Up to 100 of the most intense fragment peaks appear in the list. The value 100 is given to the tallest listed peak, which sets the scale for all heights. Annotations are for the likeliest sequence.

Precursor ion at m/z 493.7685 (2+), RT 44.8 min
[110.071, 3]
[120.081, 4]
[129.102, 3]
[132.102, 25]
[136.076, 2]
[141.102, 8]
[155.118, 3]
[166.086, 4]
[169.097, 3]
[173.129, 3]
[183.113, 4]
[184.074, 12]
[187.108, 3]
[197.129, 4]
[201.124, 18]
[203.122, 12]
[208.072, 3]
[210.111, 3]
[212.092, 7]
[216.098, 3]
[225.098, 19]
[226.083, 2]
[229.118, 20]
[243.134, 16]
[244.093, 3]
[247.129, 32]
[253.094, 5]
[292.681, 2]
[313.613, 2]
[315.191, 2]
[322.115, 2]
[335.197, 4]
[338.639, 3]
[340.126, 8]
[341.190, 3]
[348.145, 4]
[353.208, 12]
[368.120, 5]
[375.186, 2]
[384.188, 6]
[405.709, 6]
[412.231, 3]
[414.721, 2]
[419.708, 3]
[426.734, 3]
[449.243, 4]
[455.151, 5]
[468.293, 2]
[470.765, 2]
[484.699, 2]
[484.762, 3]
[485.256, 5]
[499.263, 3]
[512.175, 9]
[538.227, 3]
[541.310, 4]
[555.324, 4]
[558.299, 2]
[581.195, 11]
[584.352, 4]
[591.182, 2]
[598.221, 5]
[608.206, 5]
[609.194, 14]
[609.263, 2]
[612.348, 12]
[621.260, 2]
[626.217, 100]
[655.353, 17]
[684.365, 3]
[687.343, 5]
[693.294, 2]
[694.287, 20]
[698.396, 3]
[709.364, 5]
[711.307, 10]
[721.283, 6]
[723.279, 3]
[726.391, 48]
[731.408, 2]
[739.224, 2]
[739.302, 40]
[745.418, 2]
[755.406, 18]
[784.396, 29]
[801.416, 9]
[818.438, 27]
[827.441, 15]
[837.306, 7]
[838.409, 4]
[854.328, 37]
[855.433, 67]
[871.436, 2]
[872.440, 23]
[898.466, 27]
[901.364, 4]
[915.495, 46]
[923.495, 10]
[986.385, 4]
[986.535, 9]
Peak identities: 132.10 y1, 375.19 y3, 731.41 y6, 818.44 y7, 915.50 y8, 169.10 b2, 412.23 b4, 499.26 b5, 612.35 b6, 726.39 b7, 855.43 b8, 243.13 y2-H2O, 801.42 y7-NH3, 898.47 y8-NH3, 449.24 y8-H2O 2+, 709.36 b7-NH3, 838.41 b8-NH3, 419.71 b8-NH3 2+, 141.10 a2, 584.35 a6, 698.40 a7, 827.44 a8, 484.76 prec-H2O 2+, 485.26 prec-NH3 2+, 986.54 prec, 541.31 internal PSRSL, 655.35 internal PSRSLN
Best hit: APSRSLNEL (0.99)
Mods: none | Formula: C41H71N13O15 | Calculated monoisotopic mass: 985.5193 Da | Precursor error: +3.2 ppm | Share of listed intensity explained: 37% | Backbone bonds with an ion: 8 of 8 | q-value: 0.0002 | From protein: Structural maintenance of chromosomes protein 5 (SMC5, Q8IY18) | Protein's organism: Homo sapiens | Measured neutral mass: 985.522 Da | Stretches of unproven order: none
Probable second peptide in the scan: SHDDGNIDL [z=2] - 225.10 b2, 247.13 y2, 340.13 b3, 455.15 b4, 512.18 b5, 626.22 b6, 739.30 b7, 854.33 b8

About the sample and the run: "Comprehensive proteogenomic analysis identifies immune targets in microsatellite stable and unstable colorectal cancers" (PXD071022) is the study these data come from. Sample source (organism): Homo sapiens. The peptides were analyzed without enzymatic digestion. The instrument in this experiment was Orbitrap Ascend.